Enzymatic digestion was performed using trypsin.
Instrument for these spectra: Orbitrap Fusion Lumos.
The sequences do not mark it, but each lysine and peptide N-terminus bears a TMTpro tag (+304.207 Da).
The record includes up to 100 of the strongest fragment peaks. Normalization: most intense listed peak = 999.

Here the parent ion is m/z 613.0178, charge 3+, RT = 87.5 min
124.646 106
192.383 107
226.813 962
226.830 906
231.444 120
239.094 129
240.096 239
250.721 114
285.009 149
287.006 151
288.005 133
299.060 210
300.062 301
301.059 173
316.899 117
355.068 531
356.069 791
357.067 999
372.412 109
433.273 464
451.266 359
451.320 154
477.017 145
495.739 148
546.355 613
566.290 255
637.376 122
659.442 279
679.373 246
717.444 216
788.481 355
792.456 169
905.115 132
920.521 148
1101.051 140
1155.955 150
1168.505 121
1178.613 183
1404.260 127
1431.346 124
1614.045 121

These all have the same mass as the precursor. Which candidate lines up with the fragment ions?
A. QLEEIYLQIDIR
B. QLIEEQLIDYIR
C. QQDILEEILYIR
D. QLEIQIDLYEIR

Answer: B

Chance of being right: 99%
Peak annotations: 451.266 = y3; 566.290 = y4; 679.373 = y5; 792.456 = y6; 920.521 = y7; 1178.613 = y9; 433.273 = b1; 546.355 = b2; 659.442 = b3; 788.481 = b4